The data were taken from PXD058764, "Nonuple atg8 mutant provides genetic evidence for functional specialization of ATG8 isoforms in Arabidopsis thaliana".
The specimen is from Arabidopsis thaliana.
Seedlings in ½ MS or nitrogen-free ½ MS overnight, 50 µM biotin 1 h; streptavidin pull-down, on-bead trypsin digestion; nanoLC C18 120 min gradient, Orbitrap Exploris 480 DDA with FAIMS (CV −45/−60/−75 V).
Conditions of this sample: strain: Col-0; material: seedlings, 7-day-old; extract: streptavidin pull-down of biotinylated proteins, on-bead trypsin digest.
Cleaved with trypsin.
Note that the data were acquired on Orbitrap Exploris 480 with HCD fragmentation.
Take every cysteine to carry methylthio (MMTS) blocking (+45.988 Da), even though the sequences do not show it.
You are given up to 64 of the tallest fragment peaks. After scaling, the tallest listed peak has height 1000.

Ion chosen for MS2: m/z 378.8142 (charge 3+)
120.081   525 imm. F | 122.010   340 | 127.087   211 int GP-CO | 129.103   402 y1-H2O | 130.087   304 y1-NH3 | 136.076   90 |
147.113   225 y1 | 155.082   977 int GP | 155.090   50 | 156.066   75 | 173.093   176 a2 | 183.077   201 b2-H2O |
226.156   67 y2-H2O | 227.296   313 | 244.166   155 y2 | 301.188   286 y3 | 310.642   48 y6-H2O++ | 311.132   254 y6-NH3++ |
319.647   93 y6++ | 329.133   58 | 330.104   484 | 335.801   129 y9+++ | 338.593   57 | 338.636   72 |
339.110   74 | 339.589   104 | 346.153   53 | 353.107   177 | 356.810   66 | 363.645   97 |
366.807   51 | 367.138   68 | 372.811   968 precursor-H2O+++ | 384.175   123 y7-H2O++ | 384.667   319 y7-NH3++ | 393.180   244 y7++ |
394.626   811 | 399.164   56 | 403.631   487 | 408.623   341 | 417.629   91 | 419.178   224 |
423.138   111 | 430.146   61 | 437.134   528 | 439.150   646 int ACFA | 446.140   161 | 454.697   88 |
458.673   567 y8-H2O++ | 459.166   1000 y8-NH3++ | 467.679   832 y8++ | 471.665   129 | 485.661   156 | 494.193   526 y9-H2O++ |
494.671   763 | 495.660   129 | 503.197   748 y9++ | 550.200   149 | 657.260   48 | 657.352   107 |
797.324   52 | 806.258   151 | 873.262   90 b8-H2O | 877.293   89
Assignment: EACFAVEGPK plus a calcium ion in place of two protons (+37.947 Da), site not determined
P(correct): 0.90
Protein match: Albumin (ALB, P02769); Location: 588-597; Precursor neutral mass: 1133.421 Da